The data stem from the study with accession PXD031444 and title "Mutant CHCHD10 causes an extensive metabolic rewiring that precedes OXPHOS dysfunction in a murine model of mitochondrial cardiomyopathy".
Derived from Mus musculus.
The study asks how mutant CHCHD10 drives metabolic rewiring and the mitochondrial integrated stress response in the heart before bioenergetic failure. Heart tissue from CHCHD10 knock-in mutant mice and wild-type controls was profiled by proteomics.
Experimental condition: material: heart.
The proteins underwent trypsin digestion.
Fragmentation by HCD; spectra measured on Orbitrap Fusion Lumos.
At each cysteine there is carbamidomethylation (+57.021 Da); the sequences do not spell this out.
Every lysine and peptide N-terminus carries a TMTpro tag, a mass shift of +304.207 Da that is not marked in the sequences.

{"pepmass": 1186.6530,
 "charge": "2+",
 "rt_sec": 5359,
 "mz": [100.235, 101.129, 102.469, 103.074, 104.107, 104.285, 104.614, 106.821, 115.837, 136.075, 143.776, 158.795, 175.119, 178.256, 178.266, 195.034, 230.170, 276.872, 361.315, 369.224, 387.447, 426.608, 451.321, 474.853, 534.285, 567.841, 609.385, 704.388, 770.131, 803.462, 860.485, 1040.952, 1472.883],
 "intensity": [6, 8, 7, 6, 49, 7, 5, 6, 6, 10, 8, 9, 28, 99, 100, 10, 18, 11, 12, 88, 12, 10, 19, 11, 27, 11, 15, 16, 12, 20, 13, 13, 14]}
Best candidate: NDLGVGYLLLGDNDSAK, probability 0.90
Elemental formula: C92[13C]14H172N22[15N]4O34 | Theoretical neutral mass: 2371.2880 Da | Mass error: +1.4 ppm | Explained intensity: 17% | Bonds covered: 6 of 16 | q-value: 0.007 | Protein: Aspartyl/asparaginyl beta-hydroxylase (Asph, Q8BSY0) | Location: 441-457 | Measured neutral mass: 2371.291 Da
Assigned peaks: 451.321 = y1, 609.385 = y3, 534.285 = b2, 704.388 = b4, 803.462 = b5, 860.485 = b6, 136.075 = Imm-Y